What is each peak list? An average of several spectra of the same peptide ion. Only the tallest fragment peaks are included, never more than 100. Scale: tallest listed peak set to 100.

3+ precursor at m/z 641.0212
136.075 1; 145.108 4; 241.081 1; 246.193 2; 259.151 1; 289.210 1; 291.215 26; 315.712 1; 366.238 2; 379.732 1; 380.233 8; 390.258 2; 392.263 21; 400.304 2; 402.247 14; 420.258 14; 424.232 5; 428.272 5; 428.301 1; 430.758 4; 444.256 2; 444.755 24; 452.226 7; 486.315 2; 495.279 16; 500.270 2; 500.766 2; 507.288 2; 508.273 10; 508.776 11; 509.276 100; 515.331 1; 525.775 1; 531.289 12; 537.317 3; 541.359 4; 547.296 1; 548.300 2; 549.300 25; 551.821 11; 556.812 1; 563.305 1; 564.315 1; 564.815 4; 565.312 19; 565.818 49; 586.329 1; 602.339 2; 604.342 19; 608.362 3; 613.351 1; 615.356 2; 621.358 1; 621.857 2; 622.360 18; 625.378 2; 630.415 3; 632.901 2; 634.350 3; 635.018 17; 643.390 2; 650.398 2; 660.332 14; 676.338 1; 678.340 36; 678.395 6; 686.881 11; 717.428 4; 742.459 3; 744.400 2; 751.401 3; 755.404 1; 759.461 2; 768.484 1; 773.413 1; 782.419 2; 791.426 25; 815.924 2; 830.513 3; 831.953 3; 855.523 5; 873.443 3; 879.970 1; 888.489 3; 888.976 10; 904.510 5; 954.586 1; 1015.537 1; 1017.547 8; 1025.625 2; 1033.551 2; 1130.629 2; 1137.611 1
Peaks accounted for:
y1 +K[+144.1021] 291.22
y2 +E 420.26
y3 +E 549.30
y4 +E 678.34
y5 +L 791.43
y6 +I 904.51
y7 +E 1033.55
y10++ +K[+144.1021]EE 782.42
y11++ +V 831.95
b1 +[+144.1021]-N 259.15
b3 +VK[+144.1021] 630.42
b3++ 315.71
b4 +E 759.46
b4++ 380.23
b5++ +E 444.76
b6 +E 1017.55
b6++ 509.28
b7 +I 1130.63
b7++ 565.82
b8++ +L 622.36
b9++ +E 686.88
b10++ +E 751.40
b11++ +E 815.92
y2-H2O 402.25
y3-H2O 531.29
y4-H2O 660.33
y5-H2O 773.41
y7-H2O 1015.54
y7-H2O++ 508.27
b6-H2O++ 500.27
b6-NH3++ 500.77
b7-H2O++ 556.81
b8-H2O++ 613.35
p-H2O+++ 635.02
cleaved tag 145.11
y7-H2O++ isotope 508.78
Putative peptide: [+144.1021]-NVK[+144.1021]EEEILEEEK[+144.1021]
Certainty: confident, 99%
Formula: C75[13C]9H141N18[15N]3O29; Monoisotopic mass: 1920.0417 Da; Explained intensity: 68%; Cleavages seen: 11 of 11

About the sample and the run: The sample is from Plasmodium falciparum. Frag. method: HCD.